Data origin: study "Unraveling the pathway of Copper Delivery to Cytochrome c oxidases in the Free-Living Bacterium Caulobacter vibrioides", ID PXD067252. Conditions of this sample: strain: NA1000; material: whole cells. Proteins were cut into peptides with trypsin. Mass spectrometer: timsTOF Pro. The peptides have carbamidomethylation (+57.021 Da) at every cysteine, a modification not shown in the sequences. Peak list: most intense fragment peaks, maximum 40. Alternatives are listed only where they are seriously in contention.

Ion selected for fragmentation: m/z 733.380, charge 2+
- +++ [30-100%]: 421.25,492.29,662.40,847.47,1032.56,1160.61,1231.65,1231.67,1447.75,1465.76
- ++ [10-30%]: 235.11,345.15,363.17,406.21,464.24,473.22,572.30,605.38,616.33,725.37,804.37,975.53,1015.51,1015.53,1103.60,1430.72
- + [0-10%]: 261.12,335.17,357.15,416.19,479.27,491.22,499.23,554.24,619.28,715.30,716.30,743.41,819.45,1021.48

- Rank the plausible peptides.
  SFAGAGQNAGLAFVR - almost certain

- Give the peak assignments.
  * 235.11 = b2
* 335.17 = a4
* 345.15 = b4-H2O
* 363.17 = b4
* 416.19 = b5-H2O
* 421.25 = y3
* 473.22 = b6-H2O
* 491.22 = b6
* 492.29 = y4
* 572.30 = y12-NH3(2+)
* 605.38 = y5
* 616.33 = y13(2+)
* 619.28 = b7
* 662.40 = y6
* 715.30 = b8-H2O
* 716.30 = b8-NH3
* 804.37 = b9
* 847.47 = y8
* 975.53 = y9
* 1015.53 = y10-NH3
* 1032.56 = y10
* 1103.60 = y11
* 1160.61 = y12
* 1231.65 = y13
* 1465.76 = parent

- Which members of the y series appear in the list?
  y3, y4, y5, y6, y8, y9, y10, y11, y12 and y13.

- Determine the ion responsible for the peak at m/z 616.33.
  mz=616.33; ion=y13(2+); description=the last 13 residues (AGAGQNAGLAFVR), charge 2+

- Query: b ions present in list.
  b2, b4, b6, b7 and b9.

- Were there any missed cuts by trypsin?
  Zero.